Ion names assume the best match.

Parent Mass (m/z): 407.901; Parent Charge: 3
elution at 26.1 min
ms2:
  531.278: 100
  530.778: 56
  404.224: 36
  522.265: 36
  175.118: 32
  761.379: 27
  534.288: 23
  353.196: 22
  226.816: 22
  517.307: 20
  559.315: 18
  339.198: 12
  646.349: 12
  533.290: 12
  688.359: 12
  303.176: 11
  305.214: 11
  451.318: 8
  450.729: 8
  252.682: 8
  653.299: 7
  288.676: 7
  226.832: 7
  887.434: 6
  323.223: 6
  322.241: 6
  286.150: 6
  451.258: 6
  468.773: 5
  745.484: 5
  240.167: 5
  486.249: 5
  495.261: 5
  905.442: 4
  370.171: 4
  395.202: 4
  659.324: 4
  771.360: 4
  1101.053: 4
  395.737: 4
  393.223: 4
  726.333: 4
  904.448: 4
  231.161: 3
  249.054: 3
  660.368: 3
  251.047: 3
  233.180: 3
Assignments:
175.118 y1 +R
303.176 y2 +Q
404.224 y3 +T
517.307 y4 +I
646.349 y5 +E
761.379 y6 +D
231.161 b1++ +[TMTpro]-R
288.676 b2++ +D
353.196 b3++ +E
286.150 y2-NH3
559.315 b2-NH3
688.359 b3-NH3
451.258 b5-H2O++
305.214 intact tag
Plausible peptides:
1. [TMTpro]-RDEITQR (confident)
Elemental formula: C44[13C]7H89N15[15N]2O17 | Intensity explained: 36% | Backbone bonds with an ion: 6 of 6 | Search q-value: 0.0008 | Observed mass: 1220.681 Da

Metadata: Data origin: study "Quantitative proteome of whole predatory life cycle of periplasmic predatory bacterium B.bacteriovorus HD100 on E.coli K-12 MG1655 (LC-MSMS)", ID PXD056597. Sample species: Bdellovibrio bacteriovorus HD100. Conditions of this sample: strain: HD100 and K-12 MG1655; material: cell pellet; genotype: wild type; medium: Ca/HEPES buffer. Cleavage enzyme: trypsin. Instrument: Orbitrap Fusion Lumos.